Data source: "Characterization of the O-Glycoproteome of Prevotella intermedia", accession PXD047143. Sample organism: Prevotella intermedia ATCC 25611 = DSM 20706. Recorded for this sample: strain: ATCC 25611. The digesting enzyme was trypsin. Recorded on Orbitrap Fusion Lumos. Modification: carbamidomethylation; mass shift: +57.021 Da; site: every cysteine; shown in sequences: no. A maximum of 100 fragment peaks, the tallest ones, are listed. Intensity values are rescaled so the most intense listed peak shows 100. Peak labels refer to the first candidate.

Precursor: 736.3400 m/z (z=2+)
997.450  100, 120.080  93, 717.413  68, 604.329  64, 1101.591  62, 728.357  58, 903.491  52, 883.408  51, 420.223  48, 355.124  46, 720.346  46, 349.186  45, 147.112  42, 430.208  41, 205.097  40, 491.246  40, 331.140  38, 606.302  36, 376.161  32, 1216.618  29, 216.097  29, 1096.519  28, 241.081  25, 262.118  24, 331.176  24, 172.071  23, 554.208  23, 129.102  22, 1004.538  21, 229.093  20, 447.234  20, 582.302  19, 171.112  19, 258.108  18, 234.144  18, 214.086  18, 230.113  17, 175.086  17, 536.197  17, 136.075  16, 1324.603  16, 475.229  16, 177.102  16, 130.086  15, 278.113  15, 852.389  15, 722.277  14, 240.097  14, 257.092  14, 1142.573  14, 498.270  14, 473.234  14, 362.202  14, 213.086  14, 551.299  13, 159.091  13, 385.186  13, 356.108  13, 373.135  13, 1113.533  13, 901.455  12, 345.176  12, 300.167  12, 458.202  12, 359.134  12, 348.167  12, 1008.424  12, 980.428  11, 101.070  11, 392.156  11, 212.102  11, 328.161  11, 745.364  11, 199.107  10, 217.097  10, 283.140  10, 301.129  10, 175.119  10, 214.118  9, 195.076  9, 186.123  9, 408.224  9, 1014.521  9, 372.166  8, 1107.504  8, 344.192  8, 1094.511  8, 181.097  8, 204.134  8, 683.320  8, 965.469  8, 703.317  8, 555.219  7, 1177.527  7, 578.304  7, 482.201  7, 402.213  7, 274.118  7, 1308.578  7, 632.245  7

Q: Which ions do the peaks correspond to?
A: 147.112 is y1 +K | 349.186 is y2 +W[Oxidation] | 420.223 is y3 +A | 606.302 is y4 +W | 720.346 is y5 +N | 883.408 is y6 +Y | 997.450 is y7 +N | 1096.519 is y8 +V | 1324.603 is y11 +GGN | 205.097 is b2 +FG | 262.118 is b3 +G | 376.161 is b4 +N | 475.229 is b5 +V | 129.102 is y1-H2O | 130.086 is y1-NH3 | 331.176 is y2-H2O | 402.213 is y3-H2O | 703.317 is y5-NH3 | 980.428 is y7-NH3 | 359.134 is b4-NH3 | 458.202 is b5-NH3 | 177.102 is a2 | 348.167 is a4 | 447.234 is a5 | 229.093 is int GGN | 328.161 is int NVN | 372.166 is int NWA | 392.156 is int NYN | 120.080 is immonium F | 136.075 is immonium Y | 159.091 is immonium W

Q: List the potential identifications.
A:
#1 FGGNVNYNWAW[Oxidation]K | highly likely, 90%

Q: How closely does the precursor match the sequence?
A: Referenced to the computed m/z of 736.3413, the error is -1.8 ppm.

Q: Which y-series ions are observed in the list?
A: y1, y2, y3, y4, y5, y6, y7, y8 and y11.

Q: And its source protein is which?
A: RagB/SusD family nutrient uptake outer membrane protein (CTM46_03475, A0A2D3LMG8), residues 502 to 513; the same sequence is also encoded elsewhere (other genes: 12).